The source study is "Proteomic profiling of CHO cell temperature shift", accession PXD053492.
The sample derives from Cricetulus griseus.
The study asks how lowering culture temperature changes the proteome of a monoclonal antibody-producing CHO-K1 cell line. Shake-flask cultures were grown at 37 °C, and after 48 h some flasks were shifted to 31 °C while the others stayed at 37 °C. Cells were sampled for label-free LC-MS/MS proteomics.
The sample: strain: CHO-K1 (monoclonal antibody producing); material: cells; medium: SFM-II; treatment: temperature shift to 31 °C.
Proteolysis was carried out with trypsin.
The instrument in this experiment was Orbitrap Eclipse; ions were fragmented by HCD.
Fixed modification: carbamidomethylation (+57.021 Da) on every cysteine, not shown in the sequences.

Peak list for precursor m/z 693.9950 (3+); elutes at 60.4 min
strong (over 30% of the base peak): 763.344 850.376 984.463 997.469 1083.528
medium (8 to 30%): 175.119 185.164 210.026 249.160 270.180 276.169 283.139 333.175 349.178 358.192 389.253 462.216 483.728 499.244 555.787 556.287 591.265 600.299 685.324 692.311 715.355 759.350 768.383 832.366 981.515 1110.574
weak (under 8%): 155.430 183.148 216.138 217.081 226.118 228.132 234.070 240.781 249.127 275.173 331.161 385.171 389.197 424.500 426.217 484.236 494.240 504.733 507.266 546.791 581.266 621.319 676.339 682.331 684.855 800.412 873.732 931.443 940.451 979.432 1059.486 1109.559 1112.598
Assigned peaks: y3 = 333.175, y4 = 462.216, y5 = 591.265, y6 = 692.311, y7 = 763.344, y8 = 850.376, b5 = 499.244, b6 = 600.299, b7^2 = 349.178, b8 = 768.383, b10 = 984.463, b11 = 1083.528, y8-H2O = 832.366, y9-H2O = 979.432, b9-H2O^2 = 426.217, b10-H2O^2 = 483.728, internal PATD = 385.171, internal PATDV = 484.236
Peptide call: KGSPETPATDVFSATEEGEK (confidence 0.99)
PTMs: none
Share of listed intensity explained: 41%
Cleavages seen: 12 of 19
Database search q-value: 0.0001
Protein match: 26S proteasome non-ATPase regulatory subunit 12 (Psmd12, G3HCS4)
Protein positions: 330-349
Neutral mass: 2078.963 Da
Order not fixed by the main ion series: K1-E5, T9-D10, G18-K20